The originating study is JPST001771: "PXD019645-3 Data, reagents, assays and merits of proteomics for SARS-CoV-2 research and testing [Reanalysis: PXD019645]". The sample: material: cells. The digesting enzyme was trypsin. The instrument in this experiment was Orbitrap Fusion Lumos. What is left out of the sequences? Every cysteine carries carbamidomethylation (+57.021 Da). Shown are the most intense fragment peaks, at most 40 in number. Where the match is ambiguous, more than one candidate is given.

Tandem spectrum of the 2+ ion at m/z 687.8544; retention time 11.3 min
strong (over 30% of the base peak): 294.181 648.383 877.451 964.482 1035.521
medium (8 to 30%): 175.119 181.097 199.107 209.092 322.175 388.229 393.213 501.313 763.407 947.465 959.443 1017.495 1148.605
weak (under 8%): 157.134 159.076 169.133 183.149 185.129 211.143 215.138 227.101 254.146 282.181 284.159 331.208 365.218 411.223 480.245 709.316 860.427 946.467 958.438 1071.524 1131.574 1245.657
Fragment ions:
- 175.119: y1
- 331.208: y3
- 388.229: y4
- 501.313: y5
- 648.383: y6
- 763.407: y7
- 877.451: y8
- 964.482: y9
- 1035.521: y10
- 1148.605: y11
- 1245.657: y12
- 227.101: b2
- 411.223: b4
- 860.427: y8-NH3
- 946.467: y9-H2O
- 1131.574: y11-NH3
- 209.092: b2-H2O
- 322.175: b3-H2O
- 393.213: b4-H2O
- 480.245: b5-H2O
- 709.316: b7-H2O
- 199.107: a2
- 157.134: int LA-CO
- 159.076: int AS
- 183.149: int PL-CO
- 185.129: int LA
- 211.143: int PL
- 282.181: int PLA
First choice: EPLASNDFLGGVR (99%)
PTMs: none | Calculated monoisotopic mass: 1373.6939 Da | Mass error: +0.2 ppm | Share of listed intensity explained: 82% | Cleavages seen: 11 of 12 | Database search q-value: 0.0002 | Observed mass: 1373.694 Da